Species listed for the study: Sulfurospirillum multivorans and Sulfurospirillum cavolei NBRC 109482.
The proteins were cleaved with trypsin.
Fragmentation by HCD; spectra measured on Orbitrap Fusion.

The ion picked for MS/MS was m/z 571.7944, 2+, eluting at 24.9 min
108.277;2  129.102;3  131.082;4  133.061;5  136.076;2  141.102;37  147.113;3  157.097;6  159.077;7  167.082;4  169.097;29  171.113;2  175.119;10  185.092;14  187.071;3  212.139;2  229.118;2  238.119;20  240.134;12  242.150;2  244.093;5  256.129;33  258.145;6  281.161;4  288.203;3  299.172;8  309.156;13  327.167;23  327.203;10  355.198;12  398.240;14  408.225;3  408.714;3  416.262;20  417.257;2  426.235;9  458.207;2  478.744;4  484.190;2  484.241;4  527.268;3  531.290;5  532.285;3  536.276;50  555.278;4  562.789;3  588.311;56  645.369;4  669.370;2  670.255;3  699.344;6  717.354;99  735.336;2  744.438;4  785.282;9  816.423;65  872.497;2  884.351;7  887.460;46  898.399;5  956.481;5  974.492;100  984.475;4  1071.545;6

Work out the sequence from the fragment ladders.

Given a precursor m/z of 571.7944 and a charge of 2+, the neutral mass equals 1141.574 Da.

y series read C-terminus first; origin at water plus a proton (19.018):
y1 175.119: +156.101 = R
y2 288.203: +113.084 = L/I
y3 416.262: +128.059 = Q
y4 531.290: +115.028 = D
y5 588.311: +57.021 = G
y6 717.354: +129.043 = E
y7 816.423: +99.069 = V
y8 887.460: +71.037 = A
y9 974.492: +87.032 = S
y10 1071.545: +97.053 = P
Subtracting the last y ion from MH+: 71.04 = A

The b-ion series, read from the N-terminus, with a start of 1.007 (one proton):
b2 169.097: +168.090 = maybe A + P; order not shown
b3 256.129: +87.032 = S
b4 327.167: +71.038 = A
b5 426.235: +99.068 = V
b6 555.278: +129.043 = E

This spectrum was matched to APSAVEGDQLR, which has a computed mass of 1141.573 Da. The ladders do not distinguish L from I.

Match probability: 99%
Peaks accounted for:
974.492 → y9
717.354 → y6
816.423 → y7
588.311 → y5
536.276 → y10++
887.460 → y8
141.102 → a2
256.129 → b3
169.097 → b2
327.167 → b4
416.262 → y3
238.119 → b3-H2O
398.240 → a5
185.092 → internal-PS
309.156 → b4-H2O
355.198 → internal-PSAV
240.134 → internal-SAV-H2O
175.119 → y1
426.235 → b5
299.172 → a4
159.077 → internal-SA
157.097 → internal-PS-CO
258.145 → internal-SAV
1071.545 → y10
699.344 → y6-H2O
244.093 → internal-DQ
956.481 → y9-H2O
531.290 → y4
167.082 → internal-PS-H2O
478.744 → y9-H2O++
131.082 → internal-SA-CO
484.241 → internal-PSAVE
555.278 → b6
562.789 → precursor-H2O++
408.225 → b5-H2O
527.268 → y10-H2O++
408.714 → y7++
187.071 → internal-EG
288.203 → y2
229.118 → internal-VE
242.150 → internal-QL
171.113 → internal-AV